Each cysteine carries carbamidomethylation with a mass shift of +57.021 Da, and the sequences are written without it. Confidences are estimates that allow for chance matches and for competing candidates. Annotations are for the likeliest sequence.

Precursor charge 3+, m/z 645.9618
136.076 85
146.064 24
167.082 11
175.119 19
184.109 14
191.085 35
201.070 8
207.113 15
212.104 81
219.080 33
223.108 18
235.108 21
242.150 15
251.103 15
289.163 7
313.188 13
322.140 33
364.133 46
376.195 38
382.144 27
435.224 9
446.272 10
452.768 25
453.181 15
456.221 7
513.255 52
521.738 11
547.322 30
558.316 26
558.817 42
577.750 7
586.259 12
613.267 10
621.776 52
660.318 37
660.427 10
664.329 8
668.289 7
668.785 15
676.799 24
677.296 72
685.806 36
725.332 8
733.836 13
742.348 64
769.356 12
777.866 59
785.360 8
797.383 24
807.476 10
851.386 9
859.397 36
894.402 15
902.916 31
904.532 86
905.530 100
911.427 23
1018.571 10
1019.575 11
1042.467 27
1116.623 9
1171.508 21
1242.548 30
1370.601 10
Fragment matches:
175.119	y1 +R
289.163	y2 +N
376.195	y3 +S
513.255	y4 +H
660.318	y5 +F
797.383	y6 +H
911.427	y7 +N
456.221	y7²⁺
1042.467	y8 +M
521.738	y8²⁺
1171.508	y9 +E
586.259	y9²⁺
1242.548	y10 +A
621.776	y10²⁺
1370.601	y11 +Q
685.806	y11²⁺
742.348	y12²⁺ +L
777.866	y13²⁺ +A
859.397	y14²⁺ +Y
902.916	y15²⁺ +S
219.080	b2 +MS
382.144	b3 +Y
453.181	b4 +A
894.402	b8
577.750	y9-NH3²⁺
613.267	y10-NH3²⁺
676.799	y11-H2O²⁺
733.836	y12-NH3²⁺
769.356	y13-NH3²⁺
201.070	b2-H2O
364.133	b3-H2O
677.296	b6-NH3
191.085	a2
207.113	YA-CO internal
223.108	SY-CO internal
235.108	YA internal
242.150	LQ internal
251.103	SY internal
313.188	ALQ internal
322.140	SYA internal
435.224	SYAL internal
136.076	immonium Y
Top candidate: MSYALQAEMNHFHSNR (prob. 0.99)
Modified residues: none; Chemical formula: C82H122N26O25S2; Error: +6.2 ppm; Intensity explained: 67%; Bond coverage: 15 of 15; Protein's organism: Homo sapiens; Measured neutral mass: 1934.864 Da

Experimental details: Taxon: Homo sapiens. Fragmentation = HCD.